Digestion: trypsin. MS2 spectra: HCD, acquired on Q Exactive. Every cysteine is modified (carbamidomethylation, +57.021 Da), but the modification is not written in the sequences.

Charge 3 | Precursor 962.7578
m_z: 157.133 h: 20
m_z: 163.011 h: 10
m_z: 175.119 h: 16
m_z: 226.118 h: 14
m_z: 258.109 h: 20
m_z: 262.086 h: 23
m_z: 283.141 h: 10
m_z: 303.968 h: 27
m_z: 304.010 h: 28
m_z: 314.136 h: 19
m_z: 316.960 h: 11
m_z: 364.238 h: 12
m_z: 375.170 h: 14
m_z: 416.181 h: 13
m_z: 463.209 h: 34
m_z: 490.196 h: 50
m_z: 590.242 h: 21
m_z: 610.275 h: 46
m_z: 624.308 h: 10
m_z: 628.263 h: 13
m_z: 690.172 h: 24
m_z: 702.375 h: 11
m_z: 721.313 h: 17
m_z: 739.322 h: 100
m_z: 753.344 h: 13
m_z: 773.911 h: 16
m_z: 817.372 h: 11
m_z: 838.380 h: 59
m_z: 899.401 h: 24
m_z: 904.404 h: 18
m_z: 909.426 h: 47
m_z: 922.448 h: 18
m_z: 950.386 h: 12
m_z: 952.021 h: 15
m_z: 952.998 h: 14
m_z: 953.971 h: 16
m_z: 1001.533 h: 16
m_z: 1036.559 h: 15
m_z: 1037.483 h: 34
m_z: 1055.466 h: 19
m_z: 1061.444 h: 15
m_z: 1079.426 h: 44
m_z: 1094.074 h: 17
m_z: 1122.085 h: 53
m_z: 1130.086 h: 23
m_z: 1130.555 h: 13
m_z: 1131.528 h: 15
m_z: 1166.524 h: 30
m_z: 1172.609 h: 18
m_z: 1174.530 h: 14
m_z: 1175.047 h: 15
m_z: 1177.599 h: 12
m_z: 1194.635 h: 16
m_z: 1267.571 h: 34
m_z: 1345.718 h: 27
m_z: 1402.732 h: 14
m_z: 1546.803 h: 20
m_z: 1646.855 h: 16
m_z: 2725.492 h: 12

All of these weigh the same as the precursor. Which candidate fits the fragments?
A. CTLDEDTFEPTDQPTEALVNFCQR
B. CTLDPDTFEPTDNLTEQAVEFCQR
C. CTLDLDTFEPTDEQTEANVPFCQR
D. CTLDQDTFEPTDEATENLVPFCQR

It is B, CTLDPDTFEPTDNLTEQAVEFCQR.

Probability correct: 99%
Peak labels: 175.119 (y1), 258.109 (EQ internal), 262.086 (b2), 314.136 (PDT internal), 375.170 (b3), 463.209 (y3), 490.196 (b4), 590.242 (PDTFE internal), 610.275 (y4), 721.313 (y5-H2O), 739.322 (y5), 838.380 (y6), 904.404 (y15²⁺), 909.426 (y7), 950.386 (b8), 1037.483 (y8), 1079.426 (b9), 1166.524 (y9), 1267.571 (y10)